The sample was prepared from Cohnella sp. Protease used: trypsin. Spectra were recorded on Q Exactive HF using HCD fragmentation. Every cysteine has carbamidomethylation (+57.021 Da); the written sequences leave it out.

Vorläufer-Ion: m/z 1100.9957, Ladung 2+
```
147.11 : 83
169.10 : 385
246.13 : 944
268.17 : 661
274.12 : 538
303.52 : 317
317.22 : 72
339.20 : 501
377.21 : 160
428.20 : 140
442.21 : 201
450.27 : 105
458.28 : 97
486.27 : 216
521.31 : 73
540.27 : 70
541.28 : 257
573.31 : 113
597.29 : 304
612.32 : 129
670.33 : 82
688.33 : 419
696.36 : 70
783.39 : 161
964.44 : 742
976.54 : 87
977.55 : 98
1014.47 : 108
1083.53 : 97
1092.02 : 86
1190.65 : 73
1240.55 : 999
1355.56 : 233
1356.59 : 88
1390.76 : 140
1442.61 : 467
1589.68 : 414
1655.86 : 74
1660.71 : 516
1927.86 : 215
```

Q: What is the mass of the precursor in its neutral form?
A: The value is 2199.977 Da, the product of (m/z − 1.00728) and 2.

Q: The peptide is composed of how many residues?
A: Its length is 20 residues.

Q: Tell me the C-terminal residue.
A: That is lysine (K).

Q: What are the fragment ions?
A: 147.11 is y1; 377.21 is y3; 540.27 is y4; 597.29 is y5; 696.36 is y6; 783.39 is y7; 1014.47 is y9; 1240.55 is y11; 1355.56 is y12; 1442.61 is y13; 1589.68 is y14; 1660.71 is y15; 1927.86 is y18; 964.44 is y18^2; 274.12 is b2; 442.21 is b4; 541.28 is b5; 612.32 is b6; 246.13 is a2; 169.10 is PA internal; 268.17 is PAV internal; 339.20 is PAVA internal; 486.27 is PAVAF internal

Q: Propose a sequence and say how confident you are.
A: CIPAVAFSDPECASVGYTEK
Estimated confidence: almost certain, 99%
Not ruled out: none in contention

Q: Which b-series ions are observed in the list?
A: b2, b4, b5 and b6.

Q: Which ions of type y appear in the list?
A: y1, y3, y4, y5, y6, y7, y9, y11, y12, y13, y14, y15 and y18.